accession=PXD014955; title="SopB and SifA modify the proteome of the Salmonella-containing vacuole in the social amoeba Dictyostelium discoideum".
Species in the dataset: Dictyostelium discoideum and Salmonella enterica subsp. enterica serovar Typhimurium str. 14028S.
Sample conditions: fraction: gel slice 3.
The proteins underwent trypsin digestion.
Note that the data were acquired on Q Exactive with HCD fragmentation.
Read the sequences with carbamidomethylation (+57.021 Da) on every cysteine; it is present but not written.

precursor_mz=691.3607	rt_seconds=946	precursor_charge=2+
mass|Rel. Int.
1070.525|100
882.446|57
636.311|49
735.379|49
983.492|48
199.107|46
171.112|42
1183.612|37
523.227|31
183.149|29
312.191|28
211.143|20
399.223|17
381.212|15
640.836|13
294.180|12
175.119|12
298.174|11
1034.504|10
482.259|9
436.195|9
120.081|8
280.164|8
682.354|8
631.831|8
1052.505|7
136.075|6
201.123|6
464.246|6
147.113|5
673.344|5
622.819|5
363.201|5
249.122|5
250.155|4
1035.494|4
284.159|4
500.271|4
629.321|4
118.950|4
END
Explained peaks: 175.119 [y1] | 436.195 [y3] | 523.227 [y4] | 636.311 [y5] | 735.379 [y6] | 882.446 [y7] | 983.492 [y8] | 1070.525 [y9] | 1183.612 [y10] | 640.836 [y11++] | 199.107 [b2] | 312.191 [b3] | 399.223 [b4] | 500.271 [b5] | 631.831 [y11-H2O++] | 294.180 [b3-H2O] | 381.212 [b4-H2O] | 482.259 [b5-H2O] | 629.321 [b6-H2O] | 171.112 [a2] | 682.354 [precursor-H2O++] | 183.149 [internal PL-CO] | 201.123 [internal LS] | 211.143 [internal PL] | 249.122 [internal TF] | 280.164 [internal PLS-H2O] | 298.174 [internal PLS] | 120.081 [Imm-F]
Candidate sequences: {"TPLSTFVLSTCR": 0.99}
PTMs: only the fixed ones
Molecular formula: C60H100N16O19S
Matched intensity: 91%
Source protein: Bifunctional purine synthesis protein purC/E (purC/E, Q54QE4)
Species: Dictyostelium discoideum
Precursor neutral mass: 1380.707 Da